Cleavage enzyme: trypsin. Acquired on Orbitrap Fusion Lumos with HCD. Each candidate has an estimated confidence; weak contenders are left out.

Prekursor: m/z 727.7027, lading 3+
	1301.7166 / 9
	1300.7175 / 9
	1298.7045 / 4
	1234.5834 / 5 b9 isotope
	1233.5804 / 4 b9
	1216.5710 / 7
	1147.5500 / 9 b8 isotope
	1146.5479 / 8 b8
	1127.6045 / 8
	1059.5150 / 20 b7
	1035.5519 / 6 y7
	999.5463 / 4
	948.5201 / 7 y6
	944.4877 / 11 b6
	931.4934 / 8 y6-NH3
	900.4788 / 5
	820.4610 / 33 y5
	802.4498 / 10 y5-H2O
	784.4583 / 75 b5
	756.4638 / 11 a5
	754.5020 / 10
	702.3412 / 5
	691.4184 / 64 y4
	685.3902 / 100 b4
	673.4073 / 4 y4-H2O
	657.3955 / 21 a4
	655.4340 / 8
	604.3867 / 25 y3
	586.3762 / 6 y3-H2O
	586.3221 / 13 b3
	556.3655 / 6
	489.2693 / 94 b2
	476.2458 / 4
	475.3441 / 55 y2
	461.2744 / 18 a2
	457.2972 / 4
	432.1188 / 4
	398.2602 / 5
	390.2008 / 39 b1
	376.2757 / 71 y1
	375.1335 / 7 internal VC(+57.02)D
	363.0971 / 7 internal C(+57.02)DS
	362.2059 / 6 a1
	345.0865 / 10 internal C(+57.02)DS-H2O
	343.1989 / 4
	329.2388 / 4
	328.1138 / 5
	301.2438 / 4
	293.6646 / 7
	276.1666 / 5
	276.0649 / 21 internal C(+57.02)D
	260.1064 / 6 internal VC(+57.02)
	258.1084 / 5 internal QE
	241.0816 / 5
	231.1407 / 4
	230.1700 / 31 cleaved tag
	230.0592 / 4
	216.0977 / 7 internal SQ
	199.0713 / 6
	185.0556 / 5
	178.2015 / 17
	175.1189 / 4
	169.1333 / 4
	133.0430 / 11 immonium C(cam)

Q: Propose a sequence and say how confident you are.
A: (+229.16)-C(+57.02)VPVVC(+57.02)DSSQESEVK(+229.16)
Chance of being right: 99%
Alternatives: none
Likely interfering peptide: (+229.16)-VQVVVPEAETR (2+), giving y1 175.12, y2 276.17, b2 457.30, y4 476.25, b3 556.37, b4 655.43, y6 702.34, b5 754.50, y8 900.48, y9 999.55, y10 1127.60